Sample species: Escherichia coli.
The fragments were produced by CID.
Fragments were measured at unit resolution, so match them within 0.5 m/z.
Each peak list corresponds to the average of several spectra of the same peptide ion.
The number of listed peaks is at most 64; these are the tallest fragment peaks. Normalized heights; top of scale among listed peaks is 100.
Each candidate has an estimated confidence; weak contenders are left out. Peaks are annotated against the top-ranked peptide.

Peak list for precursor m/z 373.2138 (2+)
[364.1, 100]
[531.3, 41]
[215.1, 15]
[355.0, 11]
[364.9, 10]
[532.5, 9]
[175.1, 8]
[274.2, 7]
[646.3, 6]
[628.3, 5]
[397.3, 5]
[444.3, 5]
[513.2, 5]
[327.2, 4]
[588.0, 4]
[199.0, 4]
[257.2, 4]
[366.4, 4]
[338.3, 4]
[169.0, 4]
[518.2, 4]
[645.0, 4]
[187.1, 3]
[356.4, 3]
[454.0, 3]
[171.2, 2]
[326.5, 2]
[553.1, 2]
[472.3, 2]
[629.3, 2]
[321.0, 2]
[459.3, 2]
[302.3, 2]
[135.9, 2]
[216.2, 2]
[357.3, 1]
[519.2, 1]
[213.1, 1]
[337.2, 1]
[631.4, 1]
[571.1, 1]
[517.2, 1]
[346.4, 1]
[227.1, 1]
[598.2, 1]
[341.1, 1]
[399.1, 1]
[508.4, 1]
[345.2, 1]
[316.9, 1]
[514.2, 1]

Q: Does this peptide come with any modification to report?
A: No, there is none to report.

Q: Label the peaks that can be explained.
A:
175.1: y1
187.1: a2
215.1: b2
364.1: prec-H2O(2+)
444.3: y4
531.3: y5
628.3: y6-H2O
646.3: y6

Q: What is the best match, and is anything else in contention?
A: VDSAVVR 0.98

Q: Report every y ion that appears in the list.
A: y1, y4, y5 and y6.

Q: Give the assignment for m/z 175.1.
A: Peak m/z 175.1 -> y1: the last residue (R), charge 1+.

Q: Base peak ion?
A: That peak, m/z 364.1, is prec-H2O(2+): the whole peptide after loss of water.

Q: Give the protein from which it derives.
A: Ribosomal RNA small subunit methyltransferase A (rsmA, P06992), residues 187 to 193.